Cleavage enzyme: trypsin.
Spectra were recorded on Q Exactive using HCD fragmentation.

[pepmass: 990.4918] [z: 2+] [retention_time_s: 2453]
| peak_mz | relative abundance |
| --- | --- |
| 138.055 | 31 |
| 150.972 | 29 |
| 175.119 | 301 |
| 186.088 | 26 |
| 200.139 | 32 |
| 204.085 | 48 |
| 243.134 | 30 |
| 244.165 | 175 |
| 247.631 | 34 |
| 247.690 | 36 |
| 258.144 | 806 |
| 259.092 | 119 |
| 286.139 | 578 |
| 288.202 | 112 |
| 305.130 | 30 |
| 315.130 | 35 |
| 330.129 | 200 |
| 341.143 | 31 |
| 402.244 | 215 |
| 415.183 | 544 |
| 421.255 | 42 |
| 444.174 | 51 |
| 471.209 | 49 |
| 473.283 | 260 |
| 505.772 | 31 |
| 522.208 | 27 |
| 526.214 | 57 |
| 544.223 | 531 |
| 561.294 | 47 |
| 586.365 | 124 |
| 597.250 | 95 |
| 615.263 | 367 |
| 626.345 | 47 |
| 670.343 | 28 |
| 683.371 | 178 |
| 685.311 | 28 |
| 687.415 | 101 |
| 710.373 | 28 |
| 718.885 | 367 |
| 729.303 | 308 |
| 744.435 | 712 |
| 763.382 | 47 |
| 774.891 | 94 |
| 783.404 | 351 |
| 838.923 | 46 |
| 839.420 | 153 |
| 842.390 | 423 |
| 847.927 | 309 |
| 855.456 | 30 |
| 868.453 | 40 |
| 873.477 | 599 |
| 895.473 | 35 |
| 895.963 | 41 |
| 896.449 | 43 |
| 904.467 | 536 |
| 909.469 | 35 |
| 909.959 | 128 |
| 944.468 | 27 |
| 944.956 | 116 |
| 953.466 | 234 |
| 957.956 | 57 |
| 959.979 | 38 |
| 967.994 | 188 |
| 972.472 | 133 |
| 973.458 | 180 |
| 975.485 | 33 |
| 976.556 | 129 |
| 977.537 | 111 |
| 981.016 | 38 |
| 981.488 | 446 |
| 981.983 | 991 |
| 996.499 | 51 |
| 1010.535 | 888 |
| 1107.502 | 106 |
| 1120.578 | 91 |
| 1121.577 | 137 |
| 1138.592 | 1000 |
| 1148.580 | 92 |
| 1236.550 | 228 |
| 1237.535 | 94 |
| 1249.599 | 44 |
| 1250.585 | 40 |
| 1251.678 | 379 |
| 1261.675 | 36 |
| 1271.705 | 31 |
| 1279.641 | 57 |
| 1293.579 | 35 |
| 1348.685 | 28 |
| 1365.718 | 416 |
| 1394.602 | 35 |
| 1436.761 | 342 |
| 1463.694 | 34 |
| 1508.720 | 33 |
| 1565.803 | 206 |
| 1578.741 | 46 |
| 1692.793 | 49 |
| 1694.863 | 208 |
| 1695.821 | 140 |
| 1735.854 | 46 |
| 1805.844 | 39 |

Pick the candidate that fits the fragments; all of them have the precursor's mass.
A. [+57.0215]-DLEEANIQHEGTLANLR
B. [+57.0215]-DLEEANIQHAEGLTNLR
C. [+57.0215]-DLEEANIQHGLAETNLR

Final answer: A, [+57.0215]-DLEEANIQHEGTLANLR. Matched b and y ions stand at 35 for A, 28 for B and 28 for C.

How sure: 85%
Assigned peaks:
ion	m/z
y1+	175.119
internal AN	186.088
internal LE	243.134
a2+	258.144
internal EE	259.092
b2+	286.139
y2+	288.202
internal EAN	315.130
internal EEA	330.129
y3+	402.244
b3+	415.183
internal EEAN	444.174
y4+	473.283
y9++	505.772
b4-H2O+	526.214
b4+	544.223
y10-NH3++	561.294
y5+	586.365
b5-H2O+	597.250
b5+	615.263
y11++	626.345
y12++	683.371
y6+	687.415
y13-NH3++	710.373
y13++	718.885
b6+	729.303
y7+	744.435
y14-NH3++	774.891
y14++	783.404
y15-H2O++	838.923
y15-NH3++	839.420
b7+	842.390
y15++	847.927
y8-H2O+	855.456
y8+	873.477
y16-H2O++	895.473
y16-NH3++	895.963
y16++	904.467
p-H2O++	981.488
p-NH3++	981.983
y9+	1010.535
b9+	1107.502
y10-H2O+	1120.578
y10-NH3+	1121.577
y10+	1138.592
b10+	1236.550
y11+	1251.678
b11+	1293.579
y12-NH3+	1348.685
y12+	1365.718
b12+	1394.602
y13+	1436.761
y14+	1565.803
b14+	1578.741
b15+	1692.793
y15+	1694.863
b16+	1805.844